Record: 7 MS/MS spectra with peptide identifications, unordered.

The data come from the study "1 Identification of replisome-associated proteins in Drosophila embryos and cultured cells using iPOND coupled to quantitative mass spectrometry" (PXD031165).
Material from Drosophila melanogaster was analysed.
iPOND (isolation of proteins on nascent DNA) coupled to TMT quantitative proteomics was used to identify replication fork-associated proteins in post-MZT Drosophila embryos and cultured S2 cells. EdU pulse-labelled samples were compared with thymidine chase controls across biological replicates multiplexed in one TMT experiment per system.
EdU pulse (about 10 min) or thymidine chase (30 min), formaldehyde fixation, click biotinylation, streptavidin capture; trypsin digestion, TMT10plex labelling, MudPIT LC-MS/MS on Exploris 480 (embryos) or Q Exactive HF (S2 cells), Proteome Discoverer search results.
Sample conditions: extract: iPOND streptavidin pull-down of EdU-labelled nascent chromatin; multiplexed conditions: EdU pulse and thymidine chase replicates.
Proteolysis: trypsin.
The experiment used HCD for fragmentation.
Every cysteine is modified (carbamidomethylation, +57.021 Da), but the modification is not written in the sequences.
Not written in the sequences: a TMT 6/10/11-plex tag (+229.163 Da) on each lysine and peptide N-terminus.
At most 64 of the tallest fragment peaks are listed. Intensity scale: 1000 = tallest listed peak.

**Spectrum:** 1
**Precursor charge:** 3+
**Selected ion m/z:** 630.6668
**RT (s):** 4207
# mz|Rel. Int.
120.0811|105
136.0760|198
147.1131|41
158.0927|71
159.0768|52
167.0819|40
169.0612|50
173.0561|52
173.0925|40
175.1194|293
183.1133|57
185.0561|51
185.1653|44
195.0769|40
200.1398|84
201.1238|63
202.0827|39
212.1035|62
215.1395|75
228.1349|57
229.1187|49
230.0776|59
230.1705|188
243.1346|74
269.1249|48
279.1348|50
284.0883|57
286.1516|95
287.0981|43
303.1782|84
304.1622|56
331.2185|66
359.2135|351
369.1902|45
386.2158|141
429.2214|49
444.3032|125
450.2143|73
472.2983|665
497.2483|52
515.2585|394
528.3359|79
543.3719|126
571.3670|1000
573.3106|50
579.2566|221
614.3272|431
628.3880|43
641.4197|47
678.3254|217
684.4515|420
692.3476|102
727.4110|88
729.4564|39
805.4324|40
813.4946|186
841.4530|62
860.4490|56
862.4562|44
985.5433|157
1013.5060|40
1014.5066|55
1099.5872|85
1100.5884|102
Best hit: ELVLEGDNLVEM(ox)QR (confidence 99%)
Backbone bonds with an ion: 12 of 13
Protein's organism: Drosophila melanogaster
Observed mass: 1888.979 Da
Ions assigned: 175.1194 y_1 +R, 303.1782 y_2 +Q, 450.2143 y_3 +M(ox), 579.2566 y_4 +E, 678.3254 y_5 +V, 359.2135 b_1 +E, 472.2983 b_2 +L, 571.3670 b_3 +V, 684.4515 b_4 +L, 813.4946 b_5 +E, 985.5433 b_7 +GD, 1099.5872 b_8 +N, 158.0927 y_1-NH3, 286.1516 y_2-NH3, 386.2158 y_3-CH4SO, 515.2585 y_4-CH4SO, 614.3272 y_5-CH4SO, 727.4110 y_6-CH4SO, 841.4530 y_7-CH4SO, 1013.5060 y_9-CH4SO, 331.2185 a_1, 444.3032 a_2, 543.3719 a_3, 173.0561 internal-GD, 200.1398 internal-NL-CO, 201.1238 internal-VE-CO, 202.0827 internal-DN-CO, 215.1395 internal-LE-CO, 228.1349 internal-NL, 229.1187 internal-VE, 230.0776 internal-DN, 243.1346 internal-LE, 287.0981 internal-GDN, 230.1705 cleaved tag, 1100.5884 b_8 iso1

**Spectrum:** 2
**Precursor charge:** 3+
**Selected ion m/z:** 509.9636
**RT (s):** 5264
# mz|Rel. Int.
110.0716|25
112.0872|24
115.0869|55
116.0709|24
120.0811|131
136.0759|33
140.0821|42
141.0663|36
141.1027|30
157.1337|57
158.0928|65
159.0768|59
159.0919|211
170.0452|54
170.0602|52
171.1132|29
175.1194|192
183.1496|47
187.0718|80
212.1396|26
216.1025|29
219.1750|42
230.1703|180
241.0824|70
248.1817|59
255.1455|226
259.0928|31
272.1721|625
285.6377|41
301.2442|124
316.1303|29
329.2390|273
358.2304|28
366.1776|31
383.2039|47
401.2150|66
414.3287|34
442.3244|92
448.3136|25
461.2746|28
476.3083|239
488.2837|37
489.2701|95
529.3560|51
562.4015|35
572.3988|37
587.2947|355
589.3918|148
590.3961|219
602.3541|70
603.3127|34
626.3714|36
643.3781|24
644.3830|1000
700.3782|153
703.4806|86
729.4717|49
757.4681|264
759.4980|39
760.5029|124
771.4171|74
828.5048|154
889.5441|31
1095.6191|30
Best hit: VLSDLAIWEPR (confidence 99%)
Backbone bonds with an ion: 10 of 10
Protein's organism: Drosophila melanogaster
Observed mass: 1526.869 Da
Ions assigned: 175.1194 y_1 +R, 272.1721 y_2 +P, 401.2150 y_3 +E, 587.2947 y_4 +W, 700.3782 y_5 +I, 771.4171 y_6 +A, 329.2390 b_1 +V, 442.3244 b_2 +L, 529.3560 b_3 +S, 644.3830 b_4 +D, 757.4681 b_5 +L, 828.5048 b_6 +A, 158.0928 y_1-NH3, 255.1455 y_2-NH3, 383.2039 y_3-H2O, 285.6377 y_4-NH3++, 626.3714 b_4-H2O, 301.2442 a_1, 414.3287 a_2, 729.4717 a_5, 316.1303 internal-WE, 112.0872 imm. R-NH3, 159.0919 imm. W, 230.1703 cleaved tag

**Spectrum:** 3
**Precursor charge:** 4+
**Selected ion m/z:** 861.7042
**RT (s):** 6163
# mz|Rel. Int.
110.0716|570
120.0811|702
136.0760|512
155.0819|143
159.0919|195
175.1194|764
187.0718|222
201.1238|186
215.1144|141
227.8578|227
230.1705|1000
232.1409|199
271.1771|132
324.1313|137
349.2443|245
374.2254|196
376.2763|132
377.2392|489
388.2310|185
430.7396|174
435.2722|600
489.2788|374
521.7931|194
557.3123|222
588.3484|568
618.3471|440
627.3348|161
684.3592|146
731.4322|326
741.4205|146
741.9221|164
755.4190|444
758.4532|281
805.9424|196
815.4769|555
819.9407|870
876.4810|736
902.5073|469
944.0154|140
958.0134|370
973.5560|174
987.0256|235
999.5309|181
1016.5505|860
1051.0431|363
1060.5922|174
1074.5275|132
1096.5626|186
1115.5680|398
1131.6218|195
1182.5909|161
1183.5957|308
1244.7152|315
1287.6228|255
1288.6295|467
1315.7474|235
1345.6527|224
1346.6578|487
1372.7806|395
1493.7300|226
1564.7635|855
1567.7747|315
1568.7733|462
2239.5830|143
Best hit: GSPFLELSALAGHELYGEEVVNSGGIVTGVGR (confidence 99%)
Backbone bonds with an ion: 24 of 31
Protein's organism: Drosophila melanogaster
Observed mass: 3442.788 Da
Ions assigned: 175.1194 y_1 +R, 232.1409 y_2 +G, 388.2310 y_4 +GV, 489.2788 y_5 +T, 588.3484 y_6 +V, 758.4532 y_8 +GI, 815.4769 y_9 +G, 902.5073 y_10 +S, 1016.5505 y_11 +N, 374.2254 b_2 +GS, 618.3471 b_4 +PF, 731.4322 b_5 +L, 973.5560 b_7 +EL, 1060.5922 b_8 +S, 1131.6218 b_9 +A, 1244.7152 b_10 +L, 1315.7474 b_11 +A, 1372.7806 b_12 +G, 755.4190 b_13++ +H, 819.9407 b_14++ +E, 876.4810 b_15++ +L, 958.0134 b_16++ +Y, 1051.0431 b_18++ +GE, 1115.5680 b_19++ +E, 215.1144 y_2-NH3, 741.4205 y_8-NH3, 999.5309 y_11-NH3, 187.0718 internal-GE, 201.1238 internal-LS, 324.1313 internal-GHE, 110.0716 imm. H, 120.0811 imm. F, 136.0760 imm. Y, 230.1705 cleaved tag

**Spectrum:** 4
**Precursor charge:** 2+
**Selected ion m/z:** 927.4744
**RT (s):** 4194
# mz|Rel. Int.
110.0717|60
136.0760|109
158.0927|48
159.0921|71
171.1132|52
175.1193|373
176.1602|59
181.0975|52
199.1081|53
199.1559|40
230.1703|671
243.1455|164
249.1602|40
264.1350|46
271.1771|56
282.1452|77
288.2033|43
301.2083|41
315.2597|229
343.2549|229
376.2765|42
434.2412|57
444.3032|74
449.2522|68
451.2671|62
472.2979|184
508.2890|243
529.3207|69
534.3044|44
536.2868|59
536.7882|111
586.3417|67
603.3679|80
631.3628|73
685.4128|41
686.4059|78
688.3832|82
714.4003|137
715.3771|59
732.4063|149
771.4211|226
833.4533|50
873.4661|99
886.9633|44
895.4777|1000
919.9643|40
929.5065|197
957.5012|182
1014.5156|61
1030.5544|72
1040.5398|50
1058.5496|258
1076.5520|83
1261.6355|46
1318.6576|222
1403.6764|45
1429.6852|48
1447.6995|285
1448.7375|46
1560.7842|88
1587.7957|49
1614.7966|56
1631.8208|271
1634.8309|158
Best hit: IEGGQGWTPTM(ox)YIR (confidence 99%)
Backbone bonds with an ion: 11 of 13
Protein's organism: Drosophila melanogaster
Observed mass: 1852.934 Da
Ions assigned: 175.1193 y_1 +R, 288.2033 y_2 +I, 451.2671 y_3 +Y, 343.2549 b_1 +I, 472.2979 b_2 +E, 529.3207 b_3 +G, 586.3417 b_4 +G, 714.4003 b_5 +Q, 771.4211 b_6 +G, 957.5012 b_7 +W, 1058.5496 b_8 +T, 1403.6764 b_11 +PTM(ox), 158.0927 y_1-NH3, 271.1771 y_2-NH3, 434.2412 y_3-NH3, 534.3044 y_4-CH4SO, 732.4063 y_6-CH4SO, 833.4533 y_7-CH4SO, 1076.5520 y_9-CH4SO, 1261.6355 y_11-CH4SO, 1318.6576 y_12-CH4SO, 1447.6995 y_13-CH4SO, 1040.5398 b_8-H2O, 315.2597 a_1, 444.3032 a_2, 686.4059 a_5, 929.5065 a_7, 1030.5544 a_8, 895.4777 parent-CH4SO++, 136.0760 imm. Y, 159.0921 imm. W, 230.1703 cleaved tag

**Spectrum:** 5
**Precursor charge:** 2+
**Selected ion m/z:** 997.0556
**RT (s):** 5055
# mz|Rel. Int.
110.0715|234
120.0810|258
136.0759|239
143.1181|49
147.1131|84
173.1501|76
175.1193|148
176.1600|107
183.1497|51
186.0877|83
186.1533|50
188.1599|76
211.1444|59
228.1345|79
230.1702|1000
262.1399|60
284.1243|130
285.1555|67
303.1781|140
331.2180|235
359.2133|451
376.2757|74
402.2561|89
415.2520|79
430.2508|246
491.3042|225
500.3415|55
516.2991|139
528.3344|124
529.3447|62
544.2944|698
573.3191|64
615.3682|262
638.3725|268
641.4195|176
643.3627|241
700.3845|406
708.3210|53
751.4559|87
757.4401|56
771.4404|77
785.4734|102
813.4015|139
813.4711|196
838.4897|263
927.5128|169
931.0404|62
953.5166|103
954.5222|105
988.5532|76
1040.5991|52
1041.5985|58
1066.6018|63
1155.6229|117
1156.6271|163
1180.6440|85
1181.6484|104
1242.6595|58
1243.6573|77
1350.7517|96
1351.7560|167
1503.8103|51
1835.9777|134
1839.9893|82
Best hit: EANVGINIDSLFKD (confidence 99%)
Backbone bonds with an ion: 12 of 13
Protein's organism: Drosophila melanogaster
Observed mass: 1992.097 Da
Ions assigned: 491.3042 y_2 +KD, 638.3725 y_3 +F, 751.4559 y_4 +L, 838.4897 y_5 +S, 953.5166 y_6 +D, 1066.6018 y_7 +I, 1180.6440 y_8 +N, 1350.7517 y_10 +GI, 359.2133 b_1 +E, 430.2508 b_2 +A, 544.2944 b_3 +N, 643.3627 b_4 +V, 700.3845 b_5 +G, 813.4711 b_6 +I, 927.5128 b_7 +N, 1040.5991 b_8 +I, 1155.6229 b_9 +D, 1242.6595 b_10 +S, 331.2180 a_1, 402.2561 a_2, 516.2991 a_3, 615.3682 a_4, 785.4734 a_6, 186.0877 internal-AN, 228.1345 internal-IN, 285.1555 internal-ANV, 120.0810 imm. F, 230.1702 cleaved tag, 954.5222 y_6 iso1, 1041.5985 b_8 iso1, 1156.6271 b_9 iso1, 1181.6484 y_8 iso1, 1243.6573 b_10 iso1

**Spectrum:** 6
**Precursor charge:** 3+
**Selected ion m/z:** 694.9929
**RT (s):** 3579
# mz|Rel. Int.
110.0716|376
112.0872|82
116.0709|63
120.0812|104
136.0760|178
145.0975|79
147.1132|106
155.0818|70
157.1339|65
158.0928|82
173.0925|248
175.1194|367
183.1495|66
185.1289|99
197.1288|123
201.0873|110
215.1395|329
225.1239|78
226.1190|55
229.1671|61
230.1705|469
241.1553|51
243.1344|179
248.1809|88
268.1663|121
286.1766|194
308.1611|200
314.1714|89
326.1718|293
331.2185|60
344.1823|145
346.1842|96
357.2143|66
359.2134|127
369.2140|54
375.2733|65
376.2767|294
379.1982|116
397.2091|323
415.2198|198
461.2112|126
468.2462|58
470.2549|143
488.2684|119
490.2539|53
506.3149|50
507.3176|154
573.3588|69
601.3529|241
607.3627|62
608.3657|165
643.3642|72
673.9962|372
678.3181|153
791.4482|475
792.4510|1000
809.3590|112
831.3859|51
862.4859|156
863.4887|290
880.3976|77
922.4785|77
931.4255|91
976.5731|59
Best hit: EMMGMAAEPGREELM(ox)R (confidence 90%)
Backbone bonds with an ion: 6 of 15
Protein's organism: Drosophila melanogaster
Observed mass: 2081.957 Da
Ions assigned: 175.1194 y_1 +R, 359.2134 b_1 +E, 490.2539 b_2 +M, 678.3181 b_4 +MG, 809.3590 b_5 +M, 880.3976 b_6 +A, 158.0928 y_1-NH3, 331.2185 a_1, 112.0872 imm. R-NH3, 230.1705 cleaved tag

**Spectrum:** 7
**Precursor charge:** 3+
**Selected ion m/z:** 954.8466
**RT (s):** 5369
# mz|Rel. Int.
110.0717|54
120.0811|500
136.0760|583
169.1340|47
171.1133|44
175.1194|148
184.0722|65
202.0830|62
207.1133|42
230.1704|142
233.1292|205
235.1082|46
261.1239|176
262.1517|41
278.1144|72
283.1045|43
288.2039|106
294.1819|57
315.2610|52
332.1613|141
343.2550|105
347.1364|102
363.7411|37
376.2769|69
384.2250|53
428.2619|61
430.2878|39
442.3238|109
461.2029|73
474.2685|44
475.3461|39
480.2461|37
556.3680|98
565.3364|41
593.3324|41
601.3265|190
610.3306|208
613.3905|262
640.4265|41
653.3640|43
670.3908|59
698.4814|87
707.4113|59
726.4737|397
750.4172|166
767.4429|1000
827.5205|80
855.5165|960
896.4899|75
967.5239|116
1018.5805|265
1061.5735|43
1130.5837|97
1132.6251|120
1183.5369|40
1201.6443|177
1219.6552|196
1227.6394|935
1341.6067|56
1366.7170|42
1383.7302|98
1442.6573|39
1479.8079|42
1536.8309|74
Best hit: LVNGLEYNSFLGVPYAEPPVGELR (confidence 99%)
Backbone bonds with an ion: 21 of 23
Protein's organism: Drosophila melanogaster
Observed mass: 2861.518 Da
Ions assigned: 175.1194 y_1 +R, 288.2039 y_2 +L, 474.2685 y_4 +GE, 670.3908 y_6 +PV, 767.4429 y_7 +P, 384.2250 y_7++, 896.4899 y_8 +E, 967.5239 y_9 +A, 1130.5837 y_10 +Y, 1227.6394 y_11 +P, 1383.7302 y_13 +GV, 343.2550 b_1 +L, 442.3238 b_2 +V, 556.3680 b_3 +N, 613.3905 b_4 +G, 726.4737 b_5 +L, 855.5165 b_6 +E, 1018.5805 b_7 +Y, 1132.6251 b_8 +N, 1219.6552 b_9 +S, 1366.7170 b_10 +F, 1479.8079 b_11 +L, 1536.8309 b_12 +G, 653.3640 y_6-NH3, 750.4172 y_7-NH3, 1201.6443 b_9-H2O, 315.2610 a_1, 698.4814 a_5, 827.5205 a_6, 171.1133 internal-GL, 184.0722 internal-NS-H2O, 202.0830 internal-NS, 207.1133 internal-SF-CO, 233.1292 internal-PY-CO, 235.1082 internal-SF, 261.1239 internal-PY, 278.1144 internal-YN, 294.1819 internal-PPV, 332.1613 internal-PYA, 461.2029 internal-PYAE, 480.2461 internal-PPVGE, 593.3324 internal-PPVGEL, 120.0811 imm. F, 136.0760 imm. Y, 230.1704 cleaved tag